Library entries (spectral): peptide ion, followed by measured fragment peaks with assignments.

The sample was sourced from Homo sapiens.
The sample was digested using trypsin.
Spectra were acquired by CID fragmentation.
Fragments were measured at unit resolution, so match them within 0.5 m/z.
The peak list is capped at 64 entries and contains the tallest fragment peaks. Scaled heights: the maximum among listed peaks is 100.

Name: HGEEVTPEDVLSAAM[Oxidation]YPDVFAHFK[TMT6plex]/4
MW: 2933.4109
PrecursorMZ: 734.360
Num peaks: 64
376.3 16 y1
489.4 9 y6 2+
547.4 37 b10 2+
577.2 25
595.5 45 y8 2+
596.3 11
599.2 16
603.6 11
604.3 13
614.9 25
636.4 11
638.5 16 b12-H2O 2+
642.1 8
647.6 19 b12 2+
653.3 18 b6
655.1 9
673.9 55 b13-H2O 2+
674.7 10
675.3 9
677.0 75 y9 2+
678.0 21
680.4 9
682.5 12
707.5 10
708.7 8
709.5 16 b14-H2O 2+
711.7 8
712.7 12
713.4 14 y4-H2O
714.5 18
716.6 12
717.5 21
718.5 72 b14 2+
719.4 17
721.9 10
722.8 33
724.1 10
725.8 37
726.9 9
750.5 75 y10 2+ or b7
751.4 27
761.6 12
778.5 8
783.2 22
786.1 100 y11 2+
787.1 41
792.2 30 b15 2+
820.7 9
821.6 57 y12 2+
822.4 24
824.0 8
856.2 21
857.3 20
865.1 87 y13 2+
865.9 35
873.7 8 b16 2+
913.2 10
914.0 14
921.6 20 y14 2+
923.2 8
994.4 16 b9
1093.5 20
1094.4 9
1206.4 9 b11 or b22 2+
Reliability: 0.99